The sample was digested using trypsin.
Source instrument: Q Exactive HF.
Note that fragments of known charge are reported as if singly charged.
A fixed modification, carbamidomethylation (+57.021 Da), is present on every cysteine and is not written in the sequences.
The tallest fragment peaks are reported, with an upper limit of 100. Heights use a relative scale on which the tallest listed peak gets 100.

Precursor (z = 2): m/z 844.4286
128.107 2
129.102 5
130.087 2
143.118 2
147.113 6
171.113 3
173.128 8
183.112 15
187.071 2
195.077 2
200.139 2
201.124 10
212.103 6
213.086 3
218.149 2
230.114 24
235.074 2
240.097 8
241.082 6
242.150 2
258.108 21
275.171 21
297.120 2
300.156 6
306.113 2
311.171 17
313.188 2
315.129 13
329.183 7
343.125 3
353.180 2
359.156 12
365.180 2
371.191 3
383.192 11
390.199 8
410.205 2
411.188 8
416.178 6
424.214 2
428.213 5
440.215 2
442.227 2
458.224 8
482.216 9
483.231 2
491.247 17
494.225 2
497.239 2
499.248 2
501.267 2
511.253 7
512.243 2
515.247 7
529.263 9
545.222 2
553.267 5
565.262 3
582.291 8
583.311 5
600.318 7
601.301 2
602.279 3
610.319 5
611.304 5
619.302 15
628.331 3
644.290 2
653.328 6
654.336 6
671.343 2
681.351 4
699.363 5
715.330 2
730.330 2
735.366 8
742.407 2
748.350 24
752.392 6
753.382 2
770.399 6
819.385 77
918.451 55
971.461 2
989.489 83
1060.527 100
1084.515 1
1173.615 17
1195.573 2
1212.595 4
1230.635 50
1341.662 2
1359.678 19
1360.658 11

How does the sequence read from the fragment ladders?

Precursor (2+) at m/z 844.4286: neutral mass 1686.843 Da.

y series, C-terminal end first, starting from the mass of water plus a proton (19.018):
y1 147.113: +128.095 = K
y2 218.149: +71.036 = A
y3 275.171: +57.022 = G
y4 390.199: +115.028 = D
y5 491.247: +101.048 = T
y6 619.302: +128.055 = Q
y7 748.350: +129.048 = E
y8 819.385: +71.035 = A
y9 918.451: +99.066 = V
y10 989.489: +71.038 = A
y11 1060.527: +71.038 = A
y12 1173.615: +113.088 = L/I
y13 1230.635: +57.020 = G
y14 1359.678: +129.043 = E
How far from the last y ion to MH+? 328.17 = a gap that this step does not resolve

Series: b; read from: N-terminus; start: a proton (1.007):
b2 201.124: +200.117 = a gap that fits L/I + S, or T + V (order open)
b3 329.183: +128.059 = Q
b4 458.224: +129.041 = E
b5 515.247: +57.023 = G
b6 628.331: +113.084 = L/I
b7 699.363: +71.032 = A
b8 770.399: +71.036 = A

These singly charged ions give only part of the sequence: (200.117 Da)QEGLAAVAEQTDGAK. Each L may be isoleucine.

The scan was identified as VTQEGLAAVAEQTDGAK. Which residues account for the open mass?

VT weighs 200.116, for the gap of 200.117.
Its calculated mass is 1686.842 Da, and the precursor gives 1686.843.

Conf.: 0.99
Fragment assignments:
ion	m/z
y1-H2O+	129.10
y1-NH3+	130.09
int GL-CO	143.12
y1+	147.11
int GL	171.11
a2+	173.13
b2-H2O+	183.11
int EG	187.07
y2-H2O+	200.14
b2+	201.12
int TQ-H2O	212.10
y2+	218.15
int TQ	230.11
int QE-H2O	240.10
int GLA	242.15
int QE	258.11
y3+	275.17
int QEG-H2O	297.12
int EGL	300.16
b3-H2O+	311.17
int GLAA	313.19
int QEG	315.13
b3+	329.18
int TQE	359.16
int EGLA	371.19
y4+	390.20
int TQEG	416.18
int QEGL	428.21
b4-H2O+	440.22
b4+	458.22
y5+	491.25
b5-H2O+	497.24
b5+	515.25
y6-H2O+	601.30
y6-NH3+	602.28
b6-H2O+	610.32
b6-NH3+	611.30
y6+	619.30
b6+	628.33
y14-H2O++	671.34
b7-H2O+	681.35
b7+	699.36
y7-H2O+	730.33
y15-H2O++	735.37
a8+	742.41
y7+	748.35
b8-H2O+	752.39
b8-NH3+	753.38
b8+	770.40
y8+	819.39
y9+	918.45
y10+	989.49
y11+	1060.53
y12+	1173.62
y13+	1230.64
y14-H2O+	1341.66
y14+	1359.68